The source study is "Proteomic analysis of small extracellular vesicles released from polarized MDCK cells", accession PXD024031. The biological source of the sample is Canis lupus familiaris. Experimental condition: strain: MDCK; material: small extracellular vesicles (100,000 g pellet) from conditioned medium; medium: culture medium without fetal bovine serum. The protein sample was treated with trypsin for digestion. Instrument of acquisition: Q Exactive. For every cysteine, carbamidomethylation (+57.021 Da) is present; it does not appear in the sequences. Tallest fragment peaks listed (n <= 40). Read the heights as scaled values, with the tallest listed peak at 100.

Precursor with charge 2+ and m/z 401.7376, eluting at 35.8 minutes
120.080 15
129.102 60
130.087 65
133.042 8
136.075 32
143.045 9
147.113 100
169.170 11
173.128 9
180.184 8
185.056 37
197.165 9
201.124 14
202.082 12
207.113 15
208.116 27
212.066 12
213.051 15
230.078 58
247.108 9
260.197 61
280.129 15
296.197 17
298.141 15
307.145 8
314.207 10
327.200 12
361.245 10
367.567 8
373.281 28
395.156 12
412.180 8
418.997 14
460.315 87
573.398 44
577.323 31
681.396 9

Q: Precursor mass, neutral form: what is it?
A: It comes to 801.461 Da, via (m/z − 1.00728) × 2.

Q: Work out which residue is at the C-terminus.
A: It is lysine (K).

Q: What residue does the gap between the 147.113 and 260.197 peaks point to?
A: Between the peaks lies a gap of 113.084, matching leucine or isoleucine (L/I), for which the residue mass is 113.084.

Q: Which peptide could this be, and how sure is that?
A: {"DNISILK": "confident"}

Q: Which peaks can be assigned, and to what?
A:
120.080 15 ?
129.102 60 y1-H2O
130.087 65 y1-NH3
133.042 8 ?
136.075 32 ?
143.045 9 ?
147.113 100 y1
169.170 11 ?
173.128 9 int IS-CO
180.184 8 ?
185.056 37 ?
197.165 9 ?
201.124 14 int IS
202.082 12 a2
207.113 15 ?
208.116 27 ?
212.066 12 b2-H2O
213.051 15 b2-NH3
230.078 58 b2
247.108 9 ?
260.197 61 y2
280.129 15 ?
296.197 17 int ISI-H2O
298.141 15 ?
307.145 8 ?
314.207 10 int ISI
327.200 12 ?
361.245 10 ?
367.567 8 ?
373.281 28 y3
395.156 12 ?
412.180 8 b4-H2O
418.997 14 ?
460.315 87 y4
573.398 44 y5
577.323 31 ?
681.396 9 ?

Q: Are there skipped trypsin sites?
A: None present.